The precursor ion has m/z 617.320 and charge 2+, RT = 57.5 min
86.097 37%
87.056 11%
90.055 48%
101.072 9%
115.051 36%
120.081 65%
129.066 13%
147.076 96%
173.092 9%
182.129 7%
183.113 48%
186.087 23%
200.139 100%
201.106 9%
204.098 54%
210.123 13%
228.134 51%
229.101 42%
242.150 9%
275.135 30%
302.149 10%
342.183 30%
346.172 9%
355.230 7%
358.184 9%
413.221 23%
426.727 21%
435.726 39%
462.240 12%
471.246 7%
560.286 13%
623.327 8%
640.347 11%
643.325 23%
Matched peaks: 90.055: y1 | 147.076: y2 | 204.098: y3 | 275.135: y4 | 346.172: y5 | 228.134: b2 | 640.347: b6 | 129.066: y2-H2O | 186.087: y3-H2O | 210.123: b2-H2O | 623.327: b6-NH3 | 101.072: a1 | 200.139: a2 | 87.056: int. GG-CO | 115.051: int. GG | 173.092: int. TA | 201.106: int. PM-CO | 229.101: int. PM | 342.183: int. PMI | 413.221: int. PMIA | 560.286: int. PMIAF | 86.097: imm(L/I) | 120.081: imm(F)
Candidate: QVPMIAFTAAGGA
Match confidence: 0.99
Mods: none
Elemental formula: C55H88N14O16S
Monoisotopic mass: 1232.6223 Da
Bond coverage: 7 of 12
Protein: Acetyl-coenzyme A carboxylase carboxyl transferase subunit beta (accD, B8H660)
Specificity: one end was not made by the enzyme
Order taken from the database: Q1-V2, P3-A6, F7-T8

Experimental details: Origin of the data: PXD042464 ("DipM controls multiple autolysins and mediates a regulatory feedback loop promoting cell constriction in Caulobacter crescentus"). The analysed material came from Caulobacter vibrioides. The sample: strain: NA1000 derivative; material: cells; extract: anti-FLAG co-immunoprecipitation after formaldehyde crosslinking. Proteins were cut into peptides with trypsin. Instrument and fragmentation method: Q Exactive Plus, HCD.